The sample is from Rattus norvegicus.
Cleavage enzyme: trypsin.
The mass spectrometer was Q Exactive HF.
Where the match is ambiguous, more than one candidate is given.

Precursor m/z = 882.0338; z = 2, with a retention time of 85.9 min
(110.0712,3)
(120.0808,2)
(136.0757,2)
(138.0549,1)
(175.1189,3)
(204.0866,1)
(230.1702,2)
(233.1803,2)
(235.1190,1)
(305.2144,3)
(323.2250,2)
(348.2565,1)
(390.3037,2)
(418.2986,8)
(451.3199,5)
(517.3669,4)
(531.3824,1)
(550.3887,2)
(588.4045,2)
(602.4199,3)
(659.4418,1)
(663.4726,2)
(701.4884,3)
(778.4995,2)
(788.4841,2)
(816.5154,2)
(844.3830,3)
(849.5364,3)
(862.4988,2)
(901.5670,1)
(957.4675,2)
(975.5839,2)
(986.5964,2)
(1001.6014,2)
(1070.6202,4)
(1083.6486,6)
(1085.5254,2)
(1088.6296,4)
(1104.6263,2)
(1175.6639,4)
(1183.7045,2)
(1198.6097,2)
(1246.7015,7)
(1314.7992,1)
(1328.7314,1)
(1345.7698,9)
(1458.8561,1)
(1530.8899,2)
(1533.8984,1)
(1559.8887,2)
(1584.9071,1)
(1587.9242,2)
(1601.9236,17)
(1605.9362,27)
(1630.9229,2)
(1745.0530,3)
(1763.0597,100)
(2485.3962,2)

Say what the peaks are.
175.1189 y1 +R; 862.4988 y8; 975.5839 y9 +L; 1104.6263 y10 +E; 1175.6639 y11 +A; 1246.7015 y12 +A; 1345.7698 y13 +V; 418.2986 b1 +[TMTpro]-L; 517.3669 b2 +V; 588.4045 b3 +A; 659.4418 b4 +A; 788.4841 b5 +E; 901.5670 b6 +L; 1328.7314 y13-NH3; 390.3037 a1; 1763.0597 precursor; 305.2144 whole tag

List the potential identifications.
- [TMTpro]-LVAAELTSSSVLIR (99%)